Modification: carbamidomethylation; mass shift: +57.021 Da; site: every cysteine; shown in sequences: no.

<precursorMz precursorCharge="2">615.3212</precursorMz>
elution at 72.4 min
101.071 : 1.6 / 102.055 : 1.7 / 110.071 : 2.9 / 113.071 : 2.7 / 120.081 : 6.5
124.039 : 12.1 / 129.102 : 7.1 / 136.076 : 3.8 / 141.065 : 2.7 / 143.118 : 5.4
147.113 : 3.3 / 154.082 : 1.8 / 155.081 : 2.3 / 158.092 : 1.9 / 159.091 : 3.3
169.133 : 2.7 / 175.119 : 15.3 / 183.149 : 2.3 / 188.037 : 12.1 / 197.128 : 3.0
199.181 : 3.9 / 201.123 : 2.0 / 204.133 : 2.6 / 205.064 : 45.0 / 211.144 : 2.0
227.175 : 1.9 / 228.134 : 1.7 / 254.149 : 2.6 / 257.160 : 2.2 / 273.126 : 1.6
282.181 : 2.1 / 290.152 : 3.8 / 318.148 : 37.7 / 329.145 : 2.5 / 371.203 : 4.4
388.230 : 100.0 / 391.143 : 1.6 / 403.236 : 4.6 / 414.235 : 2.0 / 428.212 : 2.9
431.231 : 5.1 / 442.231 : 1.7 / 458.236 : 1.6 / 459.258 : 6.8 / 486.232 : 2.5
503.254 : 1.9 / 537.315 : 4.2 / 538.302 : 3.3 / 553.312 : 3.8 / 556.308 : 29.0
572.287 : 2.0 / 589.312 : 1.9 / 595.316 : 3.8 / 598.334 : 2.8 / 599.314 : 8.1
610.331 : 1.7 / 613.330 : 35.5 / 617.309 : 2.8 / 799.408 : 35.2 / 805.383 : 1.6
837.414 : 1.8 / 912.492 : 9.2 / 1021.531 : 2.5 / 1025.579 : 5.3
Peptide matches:
1) GM(ox)LLWGPPGTGK (0.99)
Modified residues: oxidation on M2 | Molecular formula: C56H88N14O15S | Calculated monoisotopic mass: 1228.6274 Da | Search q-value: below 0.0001 | Observed mass: 1228.628 Da | Order taken from the database: G1-M2, P8-T10
Peaks accounted for: 147.113 y1 +K | 204.133 y2 +G | 459.258 y5 +PGT | 556.308 y6 +P | 613.330 y7 +G | 799.408 y8 +W | 912.492 y9 +L | 1025.579 y10 +L | 205.064 b2 +GM(ox) | 318.148 b3 +L | 431.231 b4 +L | 617.309 b5 +W | 129.102 y1-18 | 442.231 y5-17 | 538.302 y6-18 | 595.316 y7-18 | 141.065 b2-64 | 254.149 b3-64 | 553.312 b5-64 | 610.331 b6-64 | 290.152 a3 | 403.236 a4 | 589.312 a5 | 155.081 int GP | 199.181 int LL-28 | 227.175 int LL | 159.091 Imm-W

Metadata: Taxonomy: Marchantia polymorpha. Sample conditions: run type: fraction series; material: thallus with rhizoids; pooled conditions: Tak-1, Tak-2, Mpfer-1, Mpmri-1; extract: strong cation exchange fractionation; fraction: SCX fraction 8. Proteins were proteolysed with trypsin. MS2 spectra: HCD, acquired on Q Exactive Plus.